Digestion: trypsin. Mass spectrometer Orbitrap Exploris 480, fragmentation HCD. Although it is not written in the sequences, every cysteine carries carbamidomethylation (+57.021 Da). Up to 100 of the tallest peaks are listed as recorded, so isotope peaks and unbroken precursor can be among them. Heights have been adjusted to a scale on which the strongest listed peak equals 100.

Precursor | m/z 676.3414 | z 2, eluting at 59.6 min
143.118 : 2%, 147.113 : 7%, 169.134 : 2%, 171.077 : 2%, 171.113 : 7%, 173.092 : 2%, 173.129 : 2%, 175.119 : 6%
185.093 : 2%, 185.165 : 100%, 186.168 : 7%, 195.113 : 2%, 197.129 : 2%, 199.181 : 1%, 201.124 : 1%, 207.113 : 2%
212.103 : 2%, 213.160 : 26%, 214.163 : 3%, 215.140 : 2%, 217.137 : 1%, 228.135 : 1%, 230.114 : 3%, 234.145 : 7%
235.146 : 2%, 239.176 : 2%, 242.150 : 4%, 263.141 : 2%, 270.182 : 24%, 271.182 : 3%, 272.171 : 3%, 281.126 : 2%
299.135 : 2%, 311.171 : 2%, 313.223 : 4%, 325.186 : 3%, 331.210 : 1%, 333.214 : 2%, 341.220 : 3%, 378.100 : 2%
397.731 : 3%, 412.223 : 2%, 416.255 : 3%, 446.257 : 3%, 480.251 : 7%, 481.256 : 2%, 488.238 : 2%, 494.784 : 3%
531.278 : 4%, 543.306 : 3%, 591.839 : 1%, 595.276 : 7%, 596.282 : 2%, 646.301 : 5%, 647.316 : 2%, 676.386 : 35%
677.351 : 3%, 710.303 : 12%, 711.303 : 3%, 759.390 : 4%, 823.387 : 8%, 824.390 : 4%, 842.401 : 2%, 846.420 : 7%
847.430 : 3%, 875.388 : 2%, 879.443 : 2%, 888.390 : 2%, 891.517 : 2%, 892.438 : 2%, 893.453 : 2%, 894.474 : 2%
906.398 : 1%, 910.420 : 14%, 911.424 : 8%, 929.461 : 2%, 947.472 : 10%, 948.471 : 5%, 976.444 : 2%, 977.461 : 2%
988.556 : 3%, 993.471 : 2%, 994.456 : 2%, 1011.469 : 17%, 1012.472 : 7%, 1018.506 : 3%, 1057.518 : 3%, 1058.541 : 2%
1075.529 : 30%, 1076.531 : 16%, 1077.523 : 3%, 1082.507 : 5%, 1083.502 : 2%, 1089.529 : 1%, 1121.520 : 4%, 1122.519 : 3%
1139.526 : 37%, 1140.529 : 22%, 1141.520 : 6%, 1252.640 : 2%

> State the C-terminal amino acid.
K (lysine).

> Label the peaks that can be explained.
147.113 y1; 234.145 y2; 333.214 y3; 480.251 y4; 595.276 y5; 710.303 y6; 823.387 y7; 910.420 y8; 1011.469 y9; 1082.507 y10; 1139.526 y11; 213.160 b2; 270.182 b3; 341.220 b4; 531.278 y5-CH4SO; 646.301 y6-CH4SO; 759.390 y7-CH4SO; 846.420 y8-CH4SO; 947.472 y9-CH4SO; 1018.506 y10-CH4SO; 1075.529 y11-CH4SO; 1121.520 y11-H2O; 185.165 a2; 313.223 a4; 143.118 internal IG-CO; 171.113 internal IG; 173.092 internal AT; 173.129 internal SL-CO; 201.124 internal SL; 212.103 internal GAT-H2O; 230.114 internal GAT; 242.150 internal IGA; 378.100 internal DDM[+15.9949]; 186.168 a2 13C; 214.163 b2 13C; 235.146 y2 13C; 481.256 y4 13C; 596.282 y5 13C; 711.303 y6 13C; 824.390 y7 13C; 847.430 y8-CH4SO 13C; 911.424 y8 13C; 948.471 y9-CH4SO 13C; 1012.472 y9 13C; 1076.531 y11-CH4SO 13C; 1083.502 y10 13C; 1122.519 y11-H2O 13C; 1140.529 y11 13C

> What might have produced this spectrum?
VIGATSLDDM[+15.9949]VSK 99%

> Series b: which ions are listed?
b2, b3 and b4.

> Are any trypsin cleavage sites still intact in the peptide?
Zero missed sites.